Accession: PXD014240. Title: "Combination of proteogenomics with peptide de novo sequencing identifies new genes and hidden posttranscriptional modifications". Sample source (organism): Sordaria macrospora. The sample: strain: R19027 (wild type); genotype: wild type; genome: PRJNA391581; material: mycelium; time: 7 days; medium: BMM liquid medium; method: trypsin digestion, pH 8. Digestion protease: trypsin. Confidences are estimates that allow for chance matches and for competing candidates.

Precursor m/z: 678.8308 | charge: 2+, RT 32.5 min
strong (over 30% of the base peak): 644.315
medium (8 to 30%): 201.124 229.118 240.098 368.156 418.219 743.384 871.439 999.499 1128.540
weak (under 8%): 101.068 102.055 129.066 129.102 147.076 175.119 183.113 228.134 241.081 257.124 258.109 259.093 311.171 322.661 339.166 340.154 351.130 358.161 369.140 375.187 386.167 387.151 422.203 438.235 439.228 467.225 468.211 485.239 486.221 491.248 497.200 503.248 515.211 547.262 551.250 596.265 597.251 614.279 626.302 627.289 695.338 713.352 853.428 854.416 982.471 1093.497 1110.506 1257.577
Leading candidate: VEEQQVPEGWR (99%)
Molecular formula: C59H89N17O20
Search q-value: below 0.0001
Source protein: Calcofluor white hypersensitive protein (SMACR_08550, A0A8S9A4L3)
Protein positions: 931-941
Observed mass: 1355.647 Da
Order taken from the database: G9-W10
Peak annotations:
imm. E: 102.055
y1: 175.119
a2: 201.124
internal QV: 228.134
b2: 229.118
internal EQ-18: 240.098
internal EE-18: 241.081
internal QQ: 257.124
internal EQ: 258.109
internal EE: 259.093
y5^2: 322.661
b3-18: 340.154
b3: 358.161
internal EQQ-18: 368.156
internal EEQ-18: 369.140
internal EQQ: 386.167
internal EEQ: 387.151
y3: 418.219
b4-18: 468.211
internal EQQV: 485.239
b4: 486.221
y8-18^2: 491.248
internal EEQQ: 515.211
y4: 547.262
b5-18: 596.265
b5-17: 597.251
b5: 614.279
y5-18: 626.302
y5-17: 627.289
y5: 644.315
b6-18: 695.338
b6: 713.352
y6: 743.384
y7-18: 853.428
y7-17: 854.416
y7: 871.439
y8-17: 982.471
y8: 999.499
y9: 1128.540
y10: 1257.577